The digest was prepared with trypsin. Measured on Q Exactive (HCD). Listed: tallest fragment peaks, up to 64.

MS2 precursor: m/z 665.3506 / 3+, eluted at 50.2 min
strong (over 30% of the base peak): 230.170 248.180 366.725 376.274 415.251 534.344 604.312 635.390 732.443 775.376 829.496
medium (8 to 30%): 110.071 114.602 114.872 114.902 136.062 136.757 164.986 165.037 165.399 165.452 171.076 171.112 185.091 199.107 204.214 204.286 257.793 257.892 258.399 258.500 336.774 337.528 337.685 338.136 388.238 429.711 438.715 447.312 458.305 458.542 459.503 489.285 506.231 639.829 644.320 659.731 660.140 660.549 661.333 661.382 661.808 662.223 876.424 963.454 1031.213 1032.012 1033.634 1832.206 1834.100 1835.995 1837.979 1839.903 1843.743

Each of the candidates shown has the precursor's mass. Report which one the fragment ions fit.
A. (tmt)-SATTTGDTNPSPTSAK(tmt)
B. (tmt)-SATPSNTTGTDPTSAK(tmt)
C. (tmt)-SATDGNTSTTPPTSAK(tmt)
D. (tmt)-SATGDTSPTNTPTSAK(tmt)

(C)

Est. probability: 0.99
Labelled peaks: 171.112 -> int(TP-CO); 199.107 -> int(TP); 230.170 -> cleaved tag; 366.725 -> y5 2+; 376.274 -> y1; 388.238 -> b2; 415.251 -> y6 2+; 447.312 -> y2; 489.285 -> b3; 534.344 -> y3; 604.312 -> b4; 635.390 -> y4; 661.333 -> b5; 732.443 -> y5; 775.376 -> b6; 829.496 -> y6; 876.424 -> b7; 963.454 -> b8